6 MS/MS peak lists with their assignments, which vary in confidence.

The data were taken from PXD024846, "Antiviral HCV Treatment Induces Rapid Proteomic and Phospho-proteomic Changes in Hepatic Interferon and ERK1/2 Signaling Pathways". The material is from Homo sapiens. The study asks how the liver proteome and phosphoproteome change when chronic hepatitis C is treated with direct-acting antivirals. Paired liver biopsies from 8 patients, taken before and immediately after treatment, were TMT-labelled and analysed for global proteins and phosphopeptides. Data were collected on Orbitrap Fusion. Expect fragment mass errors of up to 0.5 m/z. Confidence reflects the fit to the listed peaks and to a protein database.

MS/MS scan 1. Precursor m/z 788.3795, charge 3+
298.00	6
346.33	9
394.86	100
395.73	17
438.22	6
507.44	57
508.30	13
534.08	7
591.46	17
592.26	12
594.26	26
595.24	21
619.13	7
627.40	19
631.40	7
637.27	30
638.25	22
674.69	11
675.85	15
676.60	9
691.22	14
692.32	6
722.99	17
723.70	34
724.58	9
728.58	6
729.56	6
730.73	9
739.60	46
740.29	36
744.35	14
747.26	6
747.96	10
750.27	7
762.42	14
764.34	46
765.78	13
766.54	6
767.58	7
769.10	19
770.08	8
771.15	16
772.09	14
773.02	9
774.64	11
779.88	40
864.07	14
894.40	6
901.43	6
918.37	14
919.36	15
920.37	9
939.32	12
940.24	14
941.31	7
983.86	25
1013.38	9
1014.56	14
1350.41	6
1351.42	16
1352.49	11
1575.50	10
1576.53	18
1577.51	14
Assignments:
594.26: y5+
298.00: y5++
691.22: y6+
346.33: y6++
394.86: y7++
1013.38: y10+
507.44: y10++
591.46: y12++
723.70: y14++
864.07: y17++
637.27: b3+
918.37: b6+
1350.41: b10+
675.85: b10++
1575.50: b13+
919.36: y18-H2O++
619.13: b3-H2O+
739.60: b13-H3PO4++
674.69: y13++ or y14-H3PO4++
692.32: y6+ isotope
Likeliest peptide: [TMT6plex]-DYEPPSPS[Phospho]PAPGAPPPPPQR
Conf.: secure, 98%
Elemental formula: C101[13C]4H157N25[15N]O34P
Error: -1.3 ppm
Intensity explained: 42%
Taxon: Homo sapiens

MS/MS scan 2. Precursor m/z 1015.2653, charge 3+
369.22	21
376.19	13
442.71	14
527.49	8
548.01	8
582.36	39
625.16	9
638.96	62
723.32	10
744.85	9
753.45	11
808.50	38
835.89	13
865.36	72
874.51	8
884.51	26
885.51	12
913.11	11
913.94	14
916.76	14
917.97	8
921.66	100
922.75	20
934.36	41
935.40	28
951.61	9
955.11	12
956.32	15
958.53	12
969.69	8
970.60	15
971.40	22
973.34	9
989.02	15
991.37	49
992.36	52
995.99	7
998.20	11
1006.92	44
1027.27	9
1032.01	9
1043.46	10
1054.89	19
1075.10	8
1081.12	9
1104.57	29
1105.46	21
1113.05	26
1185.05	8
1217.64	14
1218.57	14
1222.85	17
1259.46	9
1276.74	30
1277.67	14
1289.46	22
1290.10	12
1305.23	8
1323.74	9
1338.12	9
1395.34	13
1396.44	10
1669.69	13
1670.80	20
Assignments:
369.22: y3+
934.36: y9+
991.37: y10+
1104.57: y11+
1217.64: y12+
1669.69: y16+
835.89: y16++
1032.01: y19++
1259.46: y21++
884.51: b4+
442.71: b4++
548.01: b6++
913.94: b12++
970.60: b13++
1027.27: b14++
973.34: y10-H2O+
582.36: b7-H3PO4++
1276.74: b8-H3PO4+
638.96: b8-H3PO4++
808.50: b11-H3PO4++
865.36: b12-H3PO4++
921.66: b13-H3PO4++
1006.92: b15-H3PO4++
1289.46: b21-H3PO4++
1338.12: b21++ or b22-H3PO4++
885.51: b4+ isotope
935.40: y9+ isotope
1105.46: y11+ isotope
1277.67: b8-H3PO4+ isotope
Likeliest peptide: [TMT6plex]-ALLK[TMT6plex]PLS[Phospho]IPNQLLLGPGPSNLPPR
Conf.: secure, 99%
Elemental formula: C132[13C]8H238N33[15N]2O37P
Error: -0.8 ppm
Intensity explained: 63%
Taxon: Homo sapiens

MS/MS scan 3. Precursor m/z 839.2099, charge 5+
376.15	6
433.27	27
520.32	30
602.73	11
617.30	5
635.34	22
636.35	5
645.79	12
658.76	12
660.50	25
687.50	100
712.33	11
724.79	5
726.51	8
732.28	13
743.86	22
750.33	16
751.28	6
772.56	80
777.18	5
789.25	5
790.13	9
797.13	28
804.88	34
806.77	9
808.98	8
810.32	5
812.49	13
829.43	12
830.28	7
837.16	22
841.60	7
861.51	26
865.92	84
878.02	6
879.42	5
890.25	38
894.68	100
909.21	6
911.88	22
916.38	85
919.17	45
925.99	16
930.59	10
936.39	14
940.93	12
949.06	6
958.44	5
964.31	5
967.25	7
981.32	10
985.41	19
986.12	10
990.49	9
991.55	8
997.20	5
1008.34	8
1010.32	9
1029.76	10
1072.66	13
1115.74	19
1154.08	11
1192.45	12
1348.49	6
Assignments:
433.27: y2+
520.32: y3+
635.34: y4+
750.33: y5+
879.42: y6+
1008.34: y7+
645.79: y9++
732.28: b4+
602.73: b6++
660.50: b7++
724.79: b8++
789.25: b9++
916.38: b15+++
1192.45: y9-H3PO4+
1348.49: y11-H3PO4+
636.35: y4+ isotope
751.28: y5+ isotope
Likeliest peptide: [TMT6plex]-EEEDK[TMT6plex]DDEEK[TMT6plex]PK[TMT6plex]IEDVGS[Phospho]DEEDDSGK[TMT6plex]
Conf.: secure, 99%
Elemental formula: C158[13C]20H285N35[15N]5O72P
Error: +0.0 ppm
Intensity explained: 24%
Taxon: Homo sapiens

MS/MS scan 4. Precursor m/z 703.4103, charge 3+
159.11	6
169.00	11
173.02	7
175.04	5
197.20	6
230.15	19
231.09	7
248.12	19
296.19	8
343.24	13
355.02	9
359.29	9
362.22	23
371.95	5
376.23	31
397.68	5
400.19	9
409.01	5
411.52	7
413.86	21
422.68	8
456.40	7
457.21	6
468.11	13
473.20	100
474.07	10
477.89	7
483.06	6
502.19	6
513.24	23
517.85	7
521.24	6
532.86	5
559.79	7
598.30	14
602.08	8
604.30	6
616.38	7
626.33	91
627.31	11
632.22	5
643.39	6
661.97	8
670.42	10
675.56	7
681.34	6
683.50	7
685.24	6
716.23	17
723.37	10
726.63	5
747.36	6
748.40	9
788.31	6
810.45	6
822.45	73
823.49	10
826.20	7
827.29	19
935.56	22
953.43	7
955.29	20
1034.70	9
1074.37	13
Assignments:
376.23: y1+
473.20: y2+
716.23: y3+
422.68: y4++
1074.37: y6+
343.24: b1+
513.24: b3+
626.33: b4+
723.37: b5+
362.22: b5++
822.45: b6+
935.56: b7+
468.11: b7++
1034.70: b8+
517.85: b8++
955.29: y5-H2O+
598.30: a4+
827.29: y4-NH3+ or y12++
474.07: y2+ isotope
627.31: b4+ isotope
823.49: b6+ isotope
Likeliest peptide: [TMT6plex]-ILGIPVIVTEQY[Phospho]PK[TMT6plex]
Conf.: probable, 90%
Close rivals: [TMT6plex]-ILGIPVIVT[Phospho]EQYPK[TMT6plex], outside chance, 10%
Localization is not certain.
Elemental formula: C91[13C]8H165N18[15N]2O27P
Error: -0.4 ppm
Intensity explained: 62%
Taxon: Homo sapiens

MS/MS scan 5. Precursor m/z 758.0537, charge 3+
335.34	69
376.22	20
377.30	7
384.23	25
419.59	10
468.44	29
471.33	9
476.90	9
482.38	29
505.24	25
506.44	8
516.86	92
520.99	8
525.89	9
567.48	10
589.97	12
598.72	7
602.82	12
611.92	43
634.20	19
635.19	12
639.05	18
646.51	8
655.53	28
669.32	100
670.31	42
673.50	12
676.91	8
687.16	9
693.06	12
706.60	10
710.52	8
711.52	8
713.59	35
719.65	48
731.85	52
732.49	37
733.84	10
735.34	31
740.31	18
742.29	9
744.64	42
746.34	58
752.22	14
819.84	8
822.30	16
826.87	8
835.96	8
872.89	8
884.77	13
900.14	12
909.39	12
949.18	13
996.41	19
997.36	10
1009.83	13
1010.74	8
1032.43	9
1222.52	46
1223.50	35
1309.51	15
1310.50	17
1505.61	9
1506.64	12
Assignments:
376.22: y1+
505.24: y2+
634.20: y3+
735.34: y4+
822.30: y5+
909.39: y6+
996.41: y7+
1222.52: y9+
611.92: y9++
1309.51: y10+
655.53: y10++
1505.61: y12+
482.38: b6++
525.89: b7++
639.05: b9++
819.84: b13++
884.77: b14++
949.18: b15++
602.82: y9-H2O++
669.32: b4-H3PO4+
335.34: b4-H3PO4++
1032.43: b7-H2O+
476.90: b7-H3PO4++
589.97: b9-H3PO4++
673.50: b10-H2O++
676.91: b11-H3PO4++
384.23: b4++ or b5-H3PO4++
900.14: b15-H3PO4++ or y14++
752.22: prec-H2O+++
377.30: y1+ isotope
670.31: b4-H3PO4+ isotope
997.36: y7+ isotope
1223.50: y9+ isotope
Likeliest peptide: [TMT6plex]-SRLT[Phospho]PVSPESSSTEEK[TMT6plex]
Conf.: uncertain, 50%
Close rivals: [TMT6plex]-S[Phospho]RLTPVSPESSSTEEK[TMT6plex], uncertain, 45%
Localization is not certain.
Taxon: Homo sapiens

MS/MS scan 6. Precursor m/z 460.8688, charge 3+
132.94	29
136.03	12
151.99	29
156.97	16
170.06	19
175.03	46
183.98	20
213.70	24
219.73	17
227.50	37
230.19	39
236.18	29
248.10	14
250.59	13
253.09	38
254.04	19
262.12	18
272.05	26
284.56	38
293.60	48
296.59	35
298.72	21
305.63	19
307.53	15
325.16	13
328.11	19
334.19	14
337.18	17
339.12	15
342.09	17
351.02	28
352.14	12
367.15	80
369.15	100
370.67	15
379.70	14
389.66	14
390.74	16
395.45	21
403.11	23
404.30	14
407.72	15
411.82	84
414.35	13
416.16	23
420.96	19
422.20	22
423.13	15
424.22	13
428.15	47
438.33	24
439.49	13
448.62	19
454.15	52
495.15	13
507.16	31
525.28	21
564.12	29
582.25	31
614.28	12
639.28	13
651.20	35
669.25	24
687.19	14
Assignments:
175.03: y1+
272.05: y2+
369.15: y3+
367.15: b1+
454.15: b2+
227.50: b2++
614.28: b3+
307.53: b3++
379.70: b5++
507.16: b7++
669.25: y7-H3PO4+
339.12: a1+
428.15: prec-H3PO4+++
Likeliest peptide: [TMT6plex]-HSC[Carbamidomethyl]SGSS[Phospho]PPR
Conf.: probable, 95%
Elemental formula: C49[13C]4H87N17[15N]O21PS
Error: -0.7 ppm
Intensity explained: 31%
Taxon: Homo sapiens